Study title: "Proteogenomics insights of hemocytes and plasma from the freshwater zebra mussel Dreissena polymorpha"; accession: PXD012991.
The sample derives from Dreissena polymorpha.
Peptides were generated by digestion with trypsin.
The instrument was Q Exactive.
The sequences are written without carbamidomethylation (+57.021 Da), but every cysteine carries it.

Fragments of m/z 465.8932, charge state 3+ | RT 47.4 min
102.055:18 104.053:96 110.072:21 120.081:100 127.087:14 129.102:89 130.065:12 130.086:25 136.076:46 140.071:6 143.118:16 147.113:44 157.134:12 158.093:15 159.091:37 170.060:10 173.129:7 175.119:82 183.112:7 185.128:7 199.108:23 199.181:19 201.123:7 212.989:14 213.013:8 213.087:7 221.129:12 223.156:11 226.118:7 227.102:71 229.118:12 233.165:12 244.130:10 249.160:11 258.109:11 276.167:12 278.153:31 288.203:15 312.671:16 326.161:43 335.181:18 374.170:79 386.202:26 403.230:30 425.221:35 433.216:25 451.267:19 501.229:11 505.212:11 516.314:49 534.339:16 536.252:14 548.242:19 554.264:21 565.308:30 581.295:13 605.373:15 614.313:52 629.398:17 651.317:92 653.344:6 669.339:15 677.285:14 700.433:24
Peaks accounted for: 147.113 is y1 +K, 278.153 is y2 +M, 425.221 is y3 +F, 554.264 is y4 +E, 651.317 is y5 +P, 326.161 is y5++, 229.118 is b2 +LD, 614.313 is b6, 129.102 is y1-H2O, 130.086 is y1-NH3, 536.252 is y4-H2O, 199.108 is b4-NH3++, 201.123 is a2, 258.109 is internal GEA, 374.170 is internal PEF, 386.202 is internal KGEA, 505.212 is internal MPEF, 102.055 is E immonium, 104.053 is M immonium, 120.081 is F immonium
Candidate peptides:
* LDKGEAMPEFMK [0.99]
Chemical formula: C61H98N14O19S2 | Theoretical neutral mass: 1394.6574 Da | Precursor mass error: +0.3 ppm | Explained intensity: 50% | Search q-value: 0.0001 | Neutral mass: 1394.658 Da | Stretches of unproven order: L1-D2, K3-A6